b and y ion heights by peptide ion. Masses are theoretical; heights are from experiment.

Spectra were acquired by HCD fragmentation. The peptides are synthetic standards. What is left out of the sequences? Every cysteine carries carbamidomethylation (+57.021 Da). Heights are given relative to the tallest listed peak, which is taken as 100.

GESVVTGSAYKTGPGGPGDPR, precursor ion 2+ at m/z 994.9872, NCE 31
> 175.119 <4> y_1+
> 187.071 <2> b_2+
> 272.172 <100> y_2+
> 274.103 <5> b_3+
> 373.172 <4> b_4+
> 472.240 <1> b_5+
> 541.273 <1> y_5+
> 573.288 <1> b_6+
> 598.294 <1> y_6+
> 680.336 <1> y_14++
> 708.847 <1> y_15++
> 717.341 <1> b_8+
> 752.369 <3> y_8+
> 759.371 <3> y_16++
> 788.378 <1> b_9+
> 808.905 <3> y_17++
> 809.390 <4> y_9+
> 858.439 <1> y_18++
> 901.955 <2> y_19++
> 910.438 <5> y_10+
> 951.442 <1> b_10+
> 1038.533 <3> y_11+
> 1079.537 <1> b_11+
> 1180.584 <4> b_12+
> 1201.596 <4> y_12+
> 1237.606 <2> b_13+
> 1272.633 <2> y_13+
> 1359.665 <2> y_14+
> 1416.687 <6> y_15+
> 1448.702 <1> b_16+
> 1517.734 <7> y_16+
> 1616.803 <3> y_17+
> 1717.803 <24> b_19+

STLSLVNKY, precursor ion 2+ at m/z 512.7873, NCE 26
> 182.081 <19> y_1+
> 189.087 <41> b_2+
> 302.171 <5> b_3+
> 310.176 <10> y_2+
> 318.689 <1> y_5++
> 389.203 <11> b_4+
> 418.747 <19> y_7++
> 422.250 <2> b_8++
> 424.219 <22> y_3+
> 469.271 <2> y_8++
> 502.287 <6> b_5+
> 523.287 <39> y_4+
> 601.356 <5> b_6+
> 636.372 <32> y_5+
> 715.398 <3> b_7+
> 723.404 <100> y_6+
> 836.488 <68> y_7+
> 843.493 <5> b_8+
> 937.535 <2> y_8+

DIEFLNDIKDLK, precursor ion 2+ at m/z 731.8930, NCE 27
> 147.113 <33> y_1+
> 229.118 <94> b_2+
> 260.197 <100> y_2+
> 358.161 <96> b_3+
> 375.224 <23> y_3+
> 423.240 <1> y_7++
> 479.782 <5> y_8++
> 503.319 <19> y_4+
> 505.229 <44> b_4+
> 553.316 <41> y_9++
> 602.298 <2> b_10++
> 616.403 <19> y_5+
> 617.838 <82> y_10++
> 674.380 <17> y_11++
> 731.430 <24> y_6+
> 845.473 <57> y_7+
> 847.383 <8> b_7+
> 958.557 <45> y_8+
> 960.467 <5> b_8+
> 1088.562 <7> b_9+
> 1105.625 <42> y_9+
> 1203.589 <37> b_10+
> 1234.668 <29> y_10+
> 1316.673 <9> b_11+

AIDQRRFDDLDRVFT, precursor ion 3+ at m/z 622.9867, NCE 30
> 120.066 <11> y_1+
> 185.128 <11> b_2+
> 267.134 <11> y_2+
> 300.155 <3> b_3+
> 370.712 <11> b_6++
> 444.246 <2> b_7++
> 501.759 <100> b_8++
> 522.303 <20> y_4+
> 559.273 <93> b_9++
> 584.315 <3> b_5+
> 615.815 <4> b_10++
> 637.330 <8> y_5+
> 642.323 <6> y_10++
> 673.328 <26> b_11++
> 750.414 <38> y_6+
> 841.916 <3> y_13++
> 865.441 <33> y_7+
> 874.447 <3> b_14++
> 980.468 <3> y_8+

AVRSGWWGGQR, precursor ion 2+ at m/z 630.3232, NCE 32
> 171.113 <27> b_2+
> 175.119 <100> y_1+
> 327.214 <26> b_3+
> 414.246 <9> b_4+
> 417.220 <31> y_4+
> 545.271 <11> y_9++
> 603.300 <40> y_5+
> 657.347 <30> b_6+
> 789.379 <9> y_6+
> 843.426 <22> b_7+
> 846.401 <34> y_7+
> 900.448 <20> b_8+
> 933.433 <67> y_8+
> 957.469 <14> b_9+
> 1085.528 <29> b_10+